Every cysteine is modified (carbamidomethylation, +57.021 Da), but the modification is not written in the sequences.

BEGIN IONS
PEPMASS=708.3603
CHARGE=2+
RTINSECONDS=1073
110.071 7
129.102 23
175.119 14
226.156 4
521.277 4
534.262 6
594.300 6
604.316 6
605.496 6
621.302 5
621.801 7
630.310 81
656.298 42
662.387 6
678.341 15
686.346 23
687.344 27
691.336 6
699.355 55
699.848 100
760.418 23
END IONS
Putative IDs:
- RGPETDRPNFAR (0.90)
PTMs: none
Elemental formula: C59H94N22O19
Calculated monoisotopic mass: 1414.7066 Da
Precursor error: -0.4 ppm
Explained intensity: 71%
Cleavages seen: 4 of 11
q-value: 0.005
Residues the ladder does not order: G2-D6, P8-A11
Ions assigned: 699.848 = parent-NH3++, 630.310 = y11++, 699.355 = parent-H2O++, 656.298 = b6, 760.418 = y6, 175.119 = y1, 621.801 = b11++ isotope, 604.316 = y5, 621.302 = b11++

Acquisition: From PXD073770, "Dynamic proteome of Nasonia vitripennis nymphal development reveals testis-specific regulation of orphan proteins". This one is from Nasonia vitripennis. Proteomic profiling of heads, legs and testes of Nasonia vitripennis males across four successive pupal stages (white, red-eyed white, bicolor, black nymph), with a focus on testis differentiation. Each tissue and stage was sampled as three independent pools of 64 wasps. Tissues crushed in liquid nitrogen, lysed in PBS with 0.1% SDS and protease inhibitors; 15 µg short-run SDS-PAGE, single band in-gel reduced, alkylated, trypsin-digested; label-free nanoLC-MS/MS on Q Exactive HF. The peptides come from proteins digested with trypsin. Analysis was carried out on Q Exactive HF.